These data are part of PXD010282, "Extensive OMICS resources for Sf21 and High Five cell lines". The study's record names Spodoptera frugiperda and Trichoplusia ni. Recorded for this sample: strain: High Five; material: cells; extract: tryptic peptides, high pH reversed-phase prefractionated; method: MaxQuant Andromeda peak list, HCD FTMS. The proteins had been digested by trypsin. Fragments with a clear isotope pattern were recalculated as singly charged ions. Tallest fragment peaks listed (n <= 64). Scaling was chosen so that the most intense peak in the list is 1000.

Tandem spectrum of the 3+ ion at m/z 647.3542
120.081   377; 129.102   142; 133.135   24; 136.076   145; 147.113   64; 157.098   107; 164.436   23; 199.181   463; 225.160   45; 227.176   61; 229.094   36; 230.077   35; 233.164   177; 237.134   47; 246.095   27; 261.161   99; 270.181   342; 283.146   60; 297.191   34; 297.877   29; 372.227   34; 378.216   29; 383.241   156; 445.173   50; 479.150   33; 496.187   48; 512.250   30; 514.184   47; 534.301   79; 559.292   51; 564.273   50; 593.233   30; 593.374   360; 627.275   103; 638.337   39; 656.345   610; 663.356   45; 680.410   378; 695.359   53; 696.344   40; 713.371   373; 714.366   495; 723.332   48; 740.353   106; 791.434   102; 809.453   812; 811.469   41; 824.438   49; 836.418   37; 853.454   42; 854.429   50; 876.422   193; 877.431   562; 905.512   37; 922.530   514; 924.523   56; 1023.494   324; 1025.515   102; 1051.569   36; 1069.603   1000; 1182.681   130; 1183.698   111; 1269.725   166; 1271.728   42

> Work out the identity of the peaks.
- y1, 147.113
- y3, 383.241
- y5, 593.374
- y5^2+, 297.191
- y6, 680.410
- y7, 809.453
- y8, 922.530
- y9, 1069.603
- y10, 1182.681
- y11, 1269.725
- b2, 227.176
- y1-H2O, 129.102
- y7-H2O, 791.434
- y8-NH3, 905.512
- b7-H2O, 740.353
- b8-H2O, 853.454
- b8-NH3, 854.429
- a2, 199.181
- int NN, 229.094
- int DN, 230.077
- int IF-CO, 233.164
- int HV, 237.134
- int IF, 261.161
- imm F, 120.081

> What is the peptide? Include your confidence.
IIDNNTSIFIESPIHVK (confidence 99%)

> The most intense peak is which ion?
Assignment for m/z 1069.603: y9, i.e. the last 9 residues (FIESPIHVK), charge 1+.

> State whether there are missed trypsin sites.
Count: 0.